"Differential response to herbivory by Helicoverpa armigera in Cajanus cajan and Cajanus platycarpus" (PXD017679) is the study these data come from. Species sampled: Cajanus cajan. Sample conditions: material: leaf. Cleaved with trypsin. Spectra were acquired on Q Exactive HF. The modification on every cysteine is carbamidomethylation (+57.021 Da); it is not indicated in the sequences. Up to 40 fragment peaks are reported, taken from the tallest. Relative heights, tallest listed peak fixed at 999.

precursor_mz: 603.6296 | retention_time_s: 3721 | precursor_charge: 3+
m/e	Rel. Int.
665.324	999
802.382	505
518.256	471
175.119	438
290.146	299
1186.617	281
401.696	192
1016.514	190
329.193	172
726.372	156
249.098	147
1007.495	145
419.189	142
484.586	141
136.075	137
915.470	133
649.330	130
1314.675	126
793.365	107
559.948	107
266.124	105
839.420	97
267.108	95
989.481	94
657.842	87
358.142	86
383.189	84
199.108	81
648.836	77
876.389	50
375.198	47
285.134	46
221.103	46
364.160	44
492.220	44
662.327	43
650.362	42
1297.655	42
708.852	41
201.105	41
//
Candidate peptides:
  MPEHQGLTLHFVEDR: secure
Chemical formula: C79H121N23O24S
Calculated mass: 1807.8676 Da
Mass error: -0.3 ppm
Intensity explained: 89%
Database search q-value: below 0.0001
Protein: Uncharacterized protein (KK1_018809, A0A151TAY7)
Taxon: Cajanus cajan
Residues whose order the peaks leave open: P2-E3, G6-L7
Annotated peaks: 175.119 is y1, 290.146 is y2, 419.189 is y3, 518.256 is y4, 665.324 is y5, 802.382 is y6, 401.696 is y6++, 915.470 is y7, 1016.514 is y8, 1186.617 is y10, 1314.675 is y11, 657.842 is y11++, 726.372 is y12++, 484.586 is y12+++, 839.420 is y14++, 559.948 is y14+++, 358.142 is b3, 793.365 is b7, 1007.495 is b9, 1297.655 is y11-NH3, 648.836 is y11-H2O++, 649.330 is y11-NH3++, 989.481 is b9-H2O, 201.105 is a2, 249.098 is internal-EH-H2O, 266.124 is internal-HQ, 267.108 is internal-EH, 285.134 is internal-HF, 364.160 is internal-PEH, 492.220 is internal-PEHQ, 662.327 is internal-PEHQGL